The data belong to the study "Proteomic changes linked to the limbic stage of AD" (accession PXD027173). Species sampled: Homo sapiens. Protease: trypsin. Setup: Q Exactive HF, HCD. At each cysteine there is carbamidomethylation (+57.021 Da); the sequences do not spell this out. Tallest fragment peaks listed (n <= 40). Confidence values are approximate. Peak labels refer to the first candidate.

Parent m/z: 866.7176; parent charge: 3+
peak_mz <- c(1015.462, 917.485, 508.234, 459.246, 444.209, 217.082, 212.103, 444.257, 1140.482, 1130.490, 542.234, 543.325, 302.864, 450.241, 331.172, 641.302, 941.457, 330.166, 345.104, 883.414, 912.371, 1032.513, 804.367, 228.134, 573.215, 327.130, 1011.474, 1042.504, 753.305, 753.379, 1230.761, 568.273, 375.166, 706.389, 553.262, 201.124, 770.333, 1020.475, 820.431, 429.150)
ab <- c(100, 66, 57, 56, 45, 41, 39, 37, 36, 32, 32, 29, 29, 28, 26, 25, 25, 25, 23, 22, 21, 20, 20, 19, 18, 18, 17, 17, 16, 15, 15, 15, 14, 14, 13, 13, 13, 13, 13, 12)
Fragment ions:
429.150: y3
542.234: y4
641.302: y5
804.367: y6
1015.462: y8
508.234: y8++
1130.490: y9
217.082: b2
330.166: b3
444.209: b4
770.333: b7
883.414: b8
1011.474: b9
331.172: y3-H3PO4
444.257: y4-H3PO4
543.325: y5-H3PO4
706.389: y6-H3PO4
820.431: y7-H3PO4
917.485: y8-H3PO4
459.246: y8-H3PO4++
1032.513: y9-H3PO4
753.305: b7-NH3
201.124: LS internal
212.103: NP internal
228.134: LN internal
327.130: NPD internal
345.104: GGDD internal
375.166: PNY internal
568.273: PDNLQ internal
Potential peptides:
1. TDLNPDNLQGGDDLDPNYVLSS(ph)R, 0.65
2. TDLNPDNLQGGDDLDPNYVLS(ph)SR, 0.35
The site of the modification is ambiguous.
Source protein: Creatine kinase B-type (CKB, P12277)
Location: 108-130
Taxon: Homo sapiens